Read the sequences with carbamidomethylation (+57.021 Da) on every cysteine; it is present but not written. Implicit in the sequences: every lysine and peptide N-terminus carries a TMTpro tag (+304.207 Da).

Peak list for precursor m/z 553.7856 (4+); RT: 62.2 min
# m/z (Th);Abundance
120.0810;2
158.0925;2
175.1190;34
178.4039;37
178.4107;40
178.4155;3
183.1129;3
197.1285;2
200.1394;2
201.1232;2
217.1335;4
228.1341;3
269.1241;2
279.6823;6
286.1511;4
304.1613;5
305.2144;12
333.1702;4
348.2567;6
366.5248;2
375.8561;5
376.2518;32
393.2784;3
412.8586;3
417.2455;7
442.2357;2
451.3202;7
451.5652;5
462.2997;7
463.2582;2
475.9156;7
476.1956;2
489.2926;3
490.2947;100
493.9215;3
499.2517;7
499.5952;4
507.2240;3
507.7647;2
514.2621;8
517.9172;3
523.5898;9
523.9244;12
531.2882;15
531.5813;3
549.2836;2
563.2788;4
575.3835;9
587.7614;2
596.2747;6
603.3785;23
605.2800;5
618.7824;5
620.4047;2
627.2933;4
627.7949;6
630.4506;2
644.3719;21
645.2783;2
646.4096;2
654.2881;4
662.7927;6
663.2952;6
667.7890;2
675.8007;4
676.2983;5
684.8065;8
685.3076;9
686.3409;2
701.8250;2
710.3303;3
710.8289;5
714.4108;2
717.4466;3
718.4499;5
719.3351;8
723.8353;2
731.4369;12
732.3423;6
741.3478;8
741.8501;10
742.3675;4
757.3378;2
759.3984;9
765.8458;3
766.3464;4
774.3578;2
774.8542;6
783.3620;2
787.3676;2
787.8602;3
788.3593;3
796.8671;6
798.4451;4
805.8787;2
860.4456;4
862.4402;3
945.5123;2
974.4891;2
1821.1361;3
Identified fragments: 175.1190 (y1) | 304.1613 (y2) | 417.2455 (y3) | 531.2882 (y4) | 644.3719 (y5) | 759.3984 (y6) | 860.4456 (y7) | 974.4891 (y8) | 684.8065 (y11(2+)) | 741.3478 (y12(2+)) | 376.2518 (b1) | 490.2947 (b2) | 603.3785 (b3) | 731.4369 (b4) | 158.0925 (y1-NH3) | 286.1511 (y2-H2O) | 514.2621 (y4-NH3) | 742.3675 (y6-NH3) | 675.8007 (y11-H2O(2+)) | 676.2983 (y11-NH3(2+)) | 732.3423 (y12-H2O(2+)) | 796.8671 (y13-NH3(2+)) | 714.4108 (b4-NH3) | 348.2567 (a1) | 462.2997 (a2) | 575.3835 (a3) | 549.2836 (p-H2O(4+)) | 200.1394 (int. NL-CO) | 228.1341 (int. NL) | 305.2144 (tag ion) | 685.3076 (y11(2+) M+1) | 741.8501 (y12(2+) M+1)
Best candidate: ANLQIDQINTDLNLER plus a calcium ion in place of two protons (+37.947 Da), site not determined - 90%
From protein: Myosin-9 (MYH9, P35579)
Protein positions: 1755-1770
Precursor neutral mass: 2211.113 Da

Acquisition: The origin of the sample is Homo sapiens. Cells lysed in 8 M urea/EPPS, reduced (TCEP), alkylated (iodoacetamide), methanol-chloroform precipitated, trypsin digested, TMT labelled and fractionated; analysed on Orbitrap Fusion Lumos. The peptides result from digestion with trypsin. Instrument: Orbitrap Fusion Lumos, HCD.